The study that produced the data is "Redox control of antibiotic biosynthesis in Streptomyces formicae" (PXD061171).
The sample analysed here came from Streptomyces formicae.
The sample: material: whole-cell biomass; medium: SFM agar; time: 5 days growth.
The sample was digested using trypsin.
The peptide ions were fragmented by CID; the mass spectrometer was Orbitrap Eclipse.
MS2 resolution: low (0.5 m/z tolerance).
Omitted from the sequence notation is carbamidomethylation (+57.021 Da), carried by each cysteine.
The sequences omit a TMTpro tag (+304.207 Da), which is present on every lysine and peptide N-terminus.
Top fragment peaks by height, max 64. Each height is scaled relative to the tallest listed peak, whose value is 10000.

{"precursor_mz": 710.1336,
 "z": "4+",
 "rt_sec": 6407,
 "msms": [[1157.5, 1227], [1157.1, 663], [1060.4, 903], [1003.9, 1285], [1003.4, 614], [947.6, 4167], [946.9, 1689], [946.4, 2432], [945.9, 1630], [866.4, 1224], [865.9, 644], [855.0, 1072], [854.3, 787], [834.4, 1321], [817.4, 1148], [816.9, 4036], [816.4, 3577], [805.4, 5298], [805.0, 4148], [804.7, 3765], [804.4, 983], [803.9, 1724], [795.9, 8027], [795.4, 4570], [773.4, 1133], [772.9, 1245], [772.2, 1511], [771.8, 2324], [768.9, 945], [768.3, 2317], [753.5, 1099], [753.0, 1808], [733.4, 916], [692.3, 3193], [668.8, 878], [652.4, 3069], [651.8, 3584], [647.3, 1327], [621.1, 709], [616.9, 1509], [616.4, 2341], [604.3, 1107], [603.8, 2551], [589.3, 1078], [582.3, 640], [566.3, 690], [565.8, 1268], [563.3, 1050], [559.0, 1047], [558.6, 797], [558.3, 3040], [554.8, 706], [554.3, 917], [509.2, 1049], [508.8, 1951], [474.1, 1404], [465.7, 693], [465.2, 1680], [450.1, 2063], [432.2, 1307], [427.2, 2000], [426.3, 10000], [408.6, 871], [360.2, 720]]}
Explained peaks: {"426.3": "y(4)", "582.3": "y(6) +GV", "360.2": "y(7)++ +H", "508.8": "y(10)++ +ALL", "565.8": "y(11)++ +N", "616.4": "y(12)++ +T", "651.8": "y(13)++ +A", "816.9": "y(16)++ +SEL", "866.4": "y(17)++ +V", "945.9": "y(18)++ +C", "668.8": "y(19)+++ +L", "733.4": "b(4)", "834.4": "b(5) +T", "947.6": "b(6) +L", "803.9": "b(12)++", "854.3": "b(13)++ +T", "946.9": "b(15)++ +NA", "1003.9": "b(16)++ +L", "1060.4": "b(17)++ +L", "1157.5": "b(19)++ +HG", "427.2": "y(4) M+1"}
Hits: {"ADEITLCVSELATNALLHGVPPGR": "99%"}
PTMs: only the fixed ones
Mass error: -0.9 ppm
Bonds covered: 15 of 23
Source protein: Serine phosphatase RsbU, regulator of sigma subunit (KY5_6159, A0A291QI28)
Position in protein: 21-44
Protein's organism: Streptomyces formicae
Observed mass: 2836.505 Da